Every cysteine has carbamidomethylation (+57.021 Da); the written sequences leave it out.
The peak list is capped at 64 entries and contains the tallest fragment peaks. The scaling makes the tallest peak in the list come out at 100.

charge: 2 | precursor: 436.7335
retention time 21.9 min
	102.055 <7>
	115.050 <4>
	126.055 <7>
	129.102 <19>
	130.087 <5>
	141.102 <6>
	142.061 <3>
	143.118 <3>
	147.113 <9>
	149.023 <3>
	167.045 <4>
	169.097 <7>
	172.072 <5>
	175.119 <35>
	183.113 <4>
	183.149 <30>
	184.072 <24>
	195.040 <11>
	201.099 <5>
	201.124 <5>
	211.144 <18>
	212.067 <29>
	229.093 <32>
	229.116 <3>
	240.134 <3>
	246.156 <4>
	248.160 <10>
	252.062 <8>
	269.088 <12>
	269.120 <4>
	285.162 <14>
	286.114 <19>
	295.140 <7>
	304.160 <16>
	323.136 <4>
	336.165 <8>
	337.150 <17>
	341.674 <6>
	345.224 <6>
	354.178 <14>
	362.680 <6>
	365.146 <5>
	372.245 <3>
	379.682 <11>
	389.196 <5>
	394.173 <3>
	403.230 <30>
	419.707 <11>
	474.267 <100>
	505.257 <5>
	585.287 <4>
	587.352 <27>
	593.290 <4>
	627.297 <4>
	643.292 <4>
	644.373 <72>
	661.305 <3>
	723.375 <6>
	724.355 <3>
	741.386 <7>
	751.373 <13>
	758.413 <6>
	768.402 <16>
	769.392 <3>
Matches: {"NNGLAVER": "99%"}
PTMs: none; Elemental formula: C35H61N13O13; Monoisotopic mass: 871.4512 Da; Explained intensity: 52%; Protein's organism: Marchantia polymorpha; Observed mass: 871.452 Da; Residues the ladder does not order: none
Assignments: imm. E 102.055; internal NG 172.072; y1 175.119; a2 201.099; internal VE-CO 201.124; b2-NH3 212.067; b2 229.093; internal VE 229.116; b3-NH3 269.088; b3 286.114; y2 304.160; y3 403.230; y4 474.267; y5 587.352; y6 644.373; y7-NH3 741.386; y7 758.413

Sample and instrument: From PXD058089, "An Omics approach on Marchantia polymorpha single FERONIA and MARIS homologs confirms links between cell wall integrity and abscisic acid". The origin of the sample is Marchantia polymorpha. The sample: run type: fraction series; material: thallus with rhizoids; pooled conditions: Tak-1, Tak-2, Mpfer-1, Mpmri-1; extract: strong cation exchange fractionation; fraction: SCX fraction 6. Proteolysis was carried out with trypsin. MS/MS on Q Exactive Plus, fragmentation by HCD.